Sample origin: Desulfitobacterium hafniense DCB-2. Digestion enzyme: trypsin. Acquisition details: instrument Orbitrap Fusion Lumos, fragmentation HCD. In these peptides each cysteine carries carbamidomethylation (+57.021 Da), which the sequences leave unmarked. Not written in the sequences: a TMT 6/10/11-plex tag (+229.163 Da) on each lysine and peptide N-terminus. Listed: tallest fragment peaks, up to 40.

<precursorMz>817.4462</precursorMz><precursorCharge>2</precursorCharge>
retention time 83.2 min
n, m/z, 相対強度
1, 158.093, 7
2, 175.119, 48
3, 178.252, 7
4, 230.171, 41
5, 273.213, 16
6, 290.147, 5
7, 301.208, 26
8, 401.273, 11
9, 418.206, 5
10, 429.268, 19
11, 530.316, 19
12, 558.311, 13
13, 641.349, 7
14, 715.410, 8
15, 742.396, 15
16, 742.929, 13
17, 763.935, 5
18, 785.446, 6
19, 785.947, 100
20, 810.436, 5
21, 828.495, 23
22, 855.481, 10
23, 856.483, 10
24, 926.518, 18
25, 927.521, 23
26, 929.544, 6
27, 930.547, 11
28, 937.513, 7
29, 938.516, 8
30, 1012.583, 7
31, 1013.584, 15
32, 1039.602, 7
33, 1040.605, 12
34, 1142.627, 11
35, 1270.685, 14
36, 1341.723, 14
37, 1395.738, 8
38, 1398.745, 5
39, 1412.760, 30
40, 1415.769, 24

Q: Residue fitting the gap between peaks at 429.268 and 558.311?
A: The gap amounts to 129.043; the matching residue is glutamate (E) at residue mass 129.043.

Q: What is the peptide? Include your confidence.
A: AQEM[Oxidation]TIALLQDR (firm, 99%)

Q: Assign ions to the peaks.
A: 158.093 y1-NH3 | 175.119 y1 | 230.171 whole tag | 273.213 a1 | 290.147 y2 | 301.208 b1 | 401.273 a2 | 418.206 y3 | 429.268 b2 | 530.316 a3 | 558.311 b3 | 641.349 b4-CH4SO | 715.410 y6 | 742.396 b5-CH4SO | 785.446 precursor-CH4SO 2+ | 828.495 y7 | 855.481 b6-CH4SO | 856.483 b6-CH4SO isotope | 926.518 b7-CH4SO | 929.544 y8 | 1012.583 y9-CH4SO | 1039.602 b8-CH4SO

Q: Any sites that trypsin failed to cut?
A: None present.